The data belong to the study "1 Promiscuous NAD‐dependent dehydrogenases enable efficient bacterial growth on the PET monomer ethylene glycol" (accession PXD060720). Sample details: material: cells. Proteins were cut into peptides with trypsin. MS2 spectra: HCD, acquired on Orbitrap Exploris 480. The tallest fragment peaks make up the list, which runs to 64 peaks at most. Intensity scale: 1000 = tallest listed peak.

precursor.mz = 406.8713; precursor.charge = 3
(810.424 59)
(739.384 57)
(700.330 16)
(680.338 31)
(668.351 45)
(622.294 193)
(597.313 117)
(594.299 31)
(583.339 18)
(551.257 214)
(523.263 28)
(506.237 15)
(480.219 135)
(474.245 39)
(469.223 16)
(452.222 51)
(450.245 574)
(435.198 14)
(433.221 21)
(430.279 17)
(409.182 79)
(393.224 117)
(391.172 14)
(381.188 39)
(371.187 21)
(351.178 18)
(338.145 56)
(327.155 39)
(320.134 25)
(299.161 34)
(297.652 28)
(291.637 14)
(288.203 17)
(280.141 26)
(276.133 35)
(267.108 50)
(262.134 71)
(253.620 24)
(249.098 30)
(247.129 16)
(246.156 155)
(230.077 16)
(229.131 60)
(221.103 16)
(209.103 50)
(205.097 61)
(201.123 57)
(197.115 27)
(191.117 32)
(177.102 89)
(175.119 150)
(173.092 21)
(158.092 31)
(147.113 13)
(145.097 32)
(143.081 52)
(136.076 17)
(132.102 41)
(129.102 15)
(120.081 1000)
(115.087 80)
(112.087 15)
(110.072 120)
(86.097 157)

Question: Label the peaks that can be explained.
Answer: y1 175.119, y2 246.156, y3 393.224, y3 2+ 197.115, y4 450.245, y5 597.313, y5 2+ 299.161, y6 668.351, y7 739.384, y8 810.424, y9 2+ 474.245, b2 143.081, b4 409.182, b4 2+ 205.097, b5 480.219, b6 551.257, b6 2+ 276.133, b7 622.294, y1-NH3 158.092, y2-NH3 229.131, y4-NH3 433.221, b4-H2O 391.172, a2 115.087, a4 381.188, a5 452.222, a6 523.263, a7 594.299, int(HA) 209.103, int(EH-H2O) 249.098, int(EH) 267.108, int(HAA) 280.141, int(AEH-H2O) 320.134, int(AEH) 338.145, int(HAAA) 351.178, immonium H 110.072, immonium R-NH3 112.087, immonium F 120.081

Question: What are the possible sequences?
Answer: AAEHAAAFGFAR (confidence 99%)